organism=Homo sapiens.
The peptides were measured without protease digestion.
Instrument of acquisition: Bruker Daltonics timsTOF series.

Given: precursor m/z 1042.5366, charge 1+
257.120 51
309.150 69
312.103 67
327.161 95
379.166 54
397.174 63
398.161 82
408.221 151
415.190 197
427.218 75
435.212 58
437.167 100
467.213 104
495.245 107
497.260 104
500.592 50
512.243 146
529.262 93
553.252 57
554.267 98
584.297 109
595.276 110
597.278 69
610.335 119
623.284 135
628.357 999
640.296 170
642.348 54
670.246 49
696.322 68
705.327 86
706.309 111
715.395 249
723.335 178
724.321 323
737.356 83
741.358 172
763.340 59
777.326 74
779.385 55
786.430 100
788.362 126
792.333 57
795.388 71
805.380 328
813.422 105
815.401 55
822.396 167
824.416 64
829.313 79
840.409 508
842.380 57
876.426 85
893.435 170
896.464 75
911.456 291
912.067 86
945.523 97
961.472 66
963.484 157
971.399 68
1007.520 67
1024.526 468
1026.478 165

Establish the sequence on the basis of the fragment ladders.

The precursor appears at m/z 1042.5366 with charge 1+; its neutral mass is 1041.529 Da.

In the y series, reading runs from the C-terminus and begins at water plus a proton (19.018):
y? 628.357: +609.339 = a gap of unknown composition
y? 715.395: +87.038 = S
y? 786.430: +71.035 = A
Intact peptide (MH+) less the final y ion: 256.11 = possibly Q + Q

Reading from the N-terminal end, the b series starts at a proton (1.007):
b2 257.120: +256.113 = possibly Q + Q
b4 415.190: +158.070 = possibly A + S, or G + T (order not shown)
b5 512.243: +97.053 = P
b6 640.296: +128.053 = Q
b7 741.358: +101.062 = T
b8 840.409: +99.051 = V
b9 911.456: +71.047 = A
MH+ minus water minus the last b ion: 113.07 = L/I

These steps get as far as [256.113 Da]ASPQTVAL, leaving the gaps open. Read L as L or I.

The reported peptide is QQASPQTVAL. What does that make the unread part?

Gap 256.113 -> QQ (256.117)
Peptide mass: 1041.545 Da (calculated).

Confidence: 0.99
Assigned peaks: b2 (257.120), internal PQT-H2O (309.150), internal PQT (327.161), b4 (415.190), internal PQTVA (497.260), b5 (512.243), y6-H2O (610.335), b6-NH3 (623.284), y6 (628.357), b6 (640.296), y7 (715.395), b7-H2O (723.335), b7-NH3 (724.321), b7 (741.358), y8 (786.430), b8-H2O (822.396), b8 (840.409), b9-H2O (893.435), y9-H2O (896.464), b9 (911.456), precursor-H2O (1024.526)